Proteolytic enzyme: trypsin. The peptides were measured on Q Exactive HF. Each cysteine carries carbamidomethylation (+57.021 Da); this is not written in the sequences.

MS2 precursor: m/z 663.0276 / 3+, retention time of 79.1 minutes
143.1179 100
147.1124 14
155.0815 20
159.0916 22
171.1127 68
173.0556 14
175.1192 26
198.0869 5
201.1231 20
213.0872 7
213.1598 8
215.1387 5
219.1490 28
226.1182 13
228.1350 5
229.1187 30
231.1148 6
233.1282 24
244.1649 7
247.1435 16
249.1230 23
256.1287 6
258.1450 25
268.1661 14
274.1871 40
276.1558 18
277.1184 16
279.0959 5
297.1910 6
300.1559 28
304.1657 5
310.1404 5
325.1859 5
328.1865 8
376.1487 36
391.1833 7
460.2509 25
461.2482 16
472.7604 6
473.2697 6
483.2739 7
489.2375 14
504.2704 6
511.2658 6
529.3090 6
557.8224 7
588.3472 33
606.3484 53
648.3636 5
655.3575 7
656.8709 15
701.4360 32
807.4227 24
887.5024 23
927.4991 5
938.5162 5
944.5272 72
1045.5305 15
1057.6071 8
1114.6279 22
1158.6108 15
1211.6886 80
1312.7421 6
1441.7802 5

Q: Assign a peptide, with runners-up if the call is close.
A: GLEFVETPGLGWIKGEVR
Assignment confidence: almost certain

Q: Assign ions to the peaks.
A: 143.12 a2, 155.08 int(PG), 159.09 Imm-W, 171.11 b2, 175.12 y1, 201.12 int(VE-28), 219.15 int(FV-28), 228.14 int(GLG), 229.12 int(VE), 247.14 int(FV), 249.12 int(EF-28), 256.13 int(TPG), 268.17 int(PGL), 274.19 y2, 277.12 int(EF), 300.16 b3, 325.19 int(PGLG), 460.25 y4, 511.27 int(PGLGW), 529.31 y9^2, 557.82 y10^2, 588.35 y5, 606.35 y11^2, 648.36 y12-17^2, 656.87 y12^2, 701.44 y6, 887.50 y7, 927.50 y8-17, 944.53 y8, 1057.61 y9, 1114.63 y10, 1211.69 y11, 1312.74 y12, 1441.78 y13

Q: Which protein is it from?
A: Imidazole glycerol phosphate synthase subunit HisH (hisH, A0A1I7NT07, Hyphomicrobium facile), residues 99 to 116.

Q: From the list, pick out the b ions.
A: b2 and b3.

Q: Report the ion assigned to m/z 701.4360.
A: The ion at m/z 701.4360 is y6, corresponding to the last 6 residues (IKGEVR), charge 1+.